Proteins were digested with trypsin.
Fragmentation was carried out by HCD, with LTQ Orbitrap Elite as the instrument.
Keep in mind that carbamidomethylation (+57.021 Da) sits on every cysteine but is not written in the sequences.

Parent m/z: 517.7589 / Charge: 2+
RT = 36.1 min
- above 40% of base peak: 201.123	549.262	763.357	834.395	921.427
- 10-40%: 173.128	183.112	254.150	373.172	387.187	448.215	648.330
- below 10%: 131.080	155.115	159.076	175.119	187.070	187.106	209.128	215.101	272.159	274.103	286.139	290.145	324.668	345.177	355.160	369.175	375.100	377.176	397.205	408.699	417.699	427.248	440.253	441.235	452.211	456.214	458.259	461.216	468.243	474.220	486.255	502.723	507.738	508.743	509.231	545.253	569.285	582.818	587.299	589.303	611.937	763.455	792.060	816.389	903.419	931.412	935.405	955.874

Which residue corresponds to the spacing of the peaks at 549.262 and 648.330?
The interval measures 99.068 and matches valine (V), residue mass 99.068.

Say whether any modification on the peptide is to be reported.
Negative.

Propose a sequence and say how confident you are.
ISADVTASDR
Reliability: 99%

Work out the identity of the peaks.
internal-SA-CO at 131.080, internal-SA at 159.076, a2 at 173.128, y1 at 175.119, b2-H2O at 183.112, internal-AD at 187.070, internal-DV-CO at 187.106, b2 at 201.123, internal-DV at 215.101, b3-H2O at 254.150, b3 at 272.159, internal-SAD at 274.103, internal-ADV at 286.139, y2 at 290.145, y6²⁺ at 324.668, b4-H2O at 369.175, internal-SADV at 373.172, y3 at 377.176, b4 at 387.187, y8-H2O²⁺ at 408.699, y8²⁺ at 417.699, y4 at 448.215, y9-H2O²⁺ at 452.211, a5 at 458.259, y9²⁺ at 461.216, b5-H2O at 468.243, b5 at 486.255, y5 at 549.262, b6 at 587.299, y6 at 648.330, y7 at 763.357, y8-H2O at 816.389, y8 at 834.395, y9-H2O at 903.419, y9 at 921.427

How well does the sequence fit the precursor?
Referenced to the computed m/z of 517.7593, the error is -0.7 ppm.

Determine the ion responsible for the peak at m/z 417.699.
The peak at m/z 417.699 comes from y8²⁺, that is, the last 8 residues (ADVTASDR), charge 2+.